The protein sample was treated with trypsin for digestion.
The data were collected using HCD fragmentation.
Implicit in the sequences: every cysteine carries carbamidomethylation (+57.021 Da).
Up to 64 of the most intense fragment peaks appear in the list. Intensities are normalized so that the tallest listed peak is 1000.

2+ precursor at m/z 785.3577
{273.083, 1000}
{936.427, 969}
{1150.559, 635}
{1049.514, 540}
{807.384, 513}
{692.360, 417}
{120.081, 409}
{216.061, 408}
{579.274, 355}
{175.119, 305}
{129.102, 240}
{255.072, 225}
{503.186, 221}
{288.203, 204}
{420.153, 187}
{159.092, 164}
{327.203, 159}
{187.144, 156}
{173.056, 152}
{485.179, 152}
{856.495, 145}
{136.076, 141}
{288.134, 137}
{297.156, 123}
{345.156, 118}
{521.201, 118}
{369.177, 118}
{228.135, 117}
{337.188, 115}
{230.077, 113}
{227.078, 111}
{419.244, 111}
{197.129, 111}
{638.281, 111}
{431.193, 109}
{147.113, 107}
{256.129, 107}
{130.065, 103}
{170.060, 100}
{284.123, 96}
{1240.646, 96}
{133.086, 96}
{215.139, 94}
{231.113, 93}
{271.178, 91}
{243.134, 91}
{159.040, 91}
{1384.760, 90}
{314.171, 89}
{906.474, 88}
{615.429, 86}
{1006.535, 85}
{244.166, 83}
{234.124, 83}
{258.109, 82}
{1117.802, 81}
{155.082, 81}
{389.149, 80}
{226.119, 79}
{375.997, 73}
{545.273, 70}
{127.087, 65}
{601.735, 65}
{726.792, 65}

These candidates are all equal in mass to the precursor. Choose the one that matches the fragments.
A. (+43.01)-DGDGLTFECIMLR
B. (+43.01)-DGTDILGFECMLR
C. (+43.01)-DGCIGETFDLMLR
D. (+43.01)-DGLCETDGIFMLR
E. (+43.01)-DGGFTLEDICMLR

The answer is E. Matches among the b and y ions: 6 for A, 6 for B, 5 for C, 5 for D and 14 for E.

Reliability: 0.99
Peaks accounted for:
  175.119 y(1)
  288.203 y(2)
  419.244 y(3)
  579.274 y(4)
  692.360 y(5)
  807.384 y(6)
  936.427 y(7)
  1049.514 y(8)
  1150.559 y(9)
  159.040 b(1)
  216.061 b(2)
  273.083 b(3)
  420.153 b(4)
  521.201 b(5)
  271.178 y(2)-NH3
  255.072 b(3)-H2O
  503.186 b(5)-H2O
  187.144 internal TL-CO
  197.129 internal TL-H2O
  215.139 internal TL
  243.134 internal LE
  389.149 internal DIC
  120.081 imm(F)